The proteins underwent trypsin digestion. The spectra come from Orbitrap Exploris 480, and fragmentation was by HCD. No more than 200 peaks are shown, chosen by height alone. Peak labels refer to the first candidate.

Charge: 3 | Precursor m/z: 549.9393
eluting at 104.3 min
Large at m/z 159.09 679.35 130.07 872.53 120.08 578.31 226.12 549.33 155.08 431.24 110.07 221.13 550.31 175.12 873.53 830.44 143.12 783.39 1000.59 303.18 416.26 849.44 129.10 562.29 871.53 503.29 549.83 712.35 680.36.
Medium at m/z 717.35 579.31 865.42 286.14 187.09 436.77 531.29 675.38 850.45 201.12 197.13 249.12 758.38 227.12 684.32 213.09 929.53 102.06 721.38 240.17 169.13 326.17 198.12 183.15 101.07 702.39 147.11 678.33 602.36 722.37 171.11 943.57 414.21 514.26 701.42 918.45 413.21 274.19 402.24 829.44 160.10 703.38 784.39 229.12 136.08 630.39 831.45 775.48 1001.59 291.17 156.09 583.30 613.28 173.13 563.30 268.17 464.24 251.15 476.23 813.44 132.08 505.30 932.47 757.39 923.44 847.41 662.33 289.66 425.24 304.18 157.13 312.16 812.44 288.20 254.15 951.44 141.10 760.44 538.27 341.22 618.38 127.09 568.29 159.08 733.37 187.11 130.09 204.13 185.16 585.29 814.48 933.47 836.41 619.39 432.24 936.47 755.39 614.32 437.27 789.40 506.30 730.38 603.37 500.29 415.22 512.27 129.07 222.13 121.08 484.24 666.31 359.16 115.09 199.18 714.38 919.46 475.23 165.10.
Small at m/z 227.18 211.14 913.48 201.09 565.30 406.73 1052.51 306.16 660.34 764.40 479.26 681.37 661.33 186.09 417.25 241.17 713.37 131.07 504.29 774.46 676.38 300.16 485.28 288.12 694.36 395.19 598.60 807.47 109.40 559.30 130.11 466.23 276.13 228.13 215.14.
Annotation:
ion	m/z
Imm-W	159.09
y6	679.35
Imm-F	120.08
y5	578.31
y4	431.24
y1	175.12
b8	783.39
y3	303.18
b7	712.35
y6 M+1	680.36
y13-H2O++	717.35
y5 M+1	579.31
y7	865.42
b2	197.13
Imm-E	102.06
a2	169.13
internal-PDL	326.17
Imm-Q	101.07
y4-NH3	414.21
y8-H2O	918.45
Imm-W M+1	160.10
b8 M+1	784.39
internal-PDLSAE	613.28
y7-H2O	847.41
y6-NH3	662.33
y5++	289.66
b4	425.24
y3 M+1	304.18
b3	312.16
y4 M+1	432.24
y8	936.47
b5	512.27
Imm-F M+1	121.08
internal-PDLSA	484.24
internal-SAEA	359.16
y8-H2O M+1	919.46
b6-H2O	565.30
b10-H2O	1052.51
internal-SAE	288.12
Interpretation: VPDLSAEAWTFQGAR
How sure: 99%
Formula: C74H110N20O23
Precursor error: -5.6 ppm
Bond coverage: 11 of 14
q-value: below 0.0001
Residues whose order the peaks leave open: V1-P2, A6-E7, G13-A14